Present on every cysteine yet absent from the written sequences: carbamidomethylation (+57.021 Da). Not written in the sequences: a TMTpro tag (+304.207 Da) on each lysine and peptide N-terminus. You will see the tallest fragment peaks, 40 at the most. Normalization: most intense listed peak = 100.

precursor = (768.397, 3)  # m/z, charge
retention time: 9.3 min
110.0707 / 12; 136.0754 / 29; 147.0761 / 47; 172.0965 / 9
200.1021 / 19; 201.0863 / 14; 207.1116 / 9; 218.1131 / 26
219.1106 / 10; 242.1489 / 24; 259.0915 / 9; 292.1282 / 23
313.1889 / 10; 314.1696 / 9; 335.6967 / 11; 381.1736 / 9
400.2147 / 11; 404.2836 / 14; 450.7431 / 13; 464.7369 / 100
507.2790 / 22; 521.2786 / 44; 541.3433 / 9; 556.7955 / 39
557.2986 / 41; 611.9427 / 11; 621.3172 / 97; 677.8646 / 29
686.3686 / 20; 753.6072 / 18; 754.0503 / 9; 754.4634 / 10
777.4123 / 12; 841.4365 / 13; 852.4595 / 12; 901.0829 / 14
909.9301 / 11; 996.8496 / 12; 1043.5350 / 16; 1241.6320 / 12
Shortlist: {"VHEEEIAELQAQIQYAQ": "99%"}
Modified residues: only the fixed ones; Matched intensity: 79%; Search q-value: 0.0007; From protein: Neurofilament light polypeptide (NEFL, P07196); Residues: 226-242; Species: Homo sapiens; Precursor neutral mass: 2302.169 Da; Termini: one end was not made by the enzyme; Order taken from the database: Q10-A11, I13-Q14
Annotation: 147.0761 = y1, 218.1131 = y2, 381.1736 = y3, 404.2836 = b1, 541.3433 = b2, 335.6967 = b3^2+, 400.2147 = b4^2+, 464.7369 = b5^2+, 521.2786 = b6^2+, 556.7955 = b7^2+, 1241.6320 = b8, 621.3172 = b8^2+, 677.8646 = b9^2+, 777.4123 = b11^2+, 841.4365 = b12^2+, 1043.5350 = b15^2+, 200.1021 = y2-H2O, 201.0863 = y2-NH3, 242.1489 = internal LQ, 259.0915 = internal EE, 292.1282 = internal QY, 313.1889 = internal LQA, 314.1696 = internal EIA, 110.0707 = H immonium, 136.0754 = Y immonium, 557.2986 = b7^2+ isotope

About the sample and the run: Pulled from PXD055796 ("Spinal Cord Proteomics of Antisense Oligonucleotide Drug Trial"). Material from Homo sapiens was analysed. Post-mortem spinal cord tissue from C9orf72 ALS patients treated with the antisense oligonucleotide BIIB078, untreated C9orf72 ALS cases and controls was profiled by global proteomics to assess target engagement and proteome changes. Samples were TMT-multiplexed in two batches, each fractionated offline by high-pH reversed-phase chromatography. Conditions of this sample: run type: fraction series; material: spinal cord tissue; extract: high-pH reversed-phase peptide fraction; fraction: 49. Digested with trypsin. MS/MS on Orbitrap Astral, fragmentation by HCD.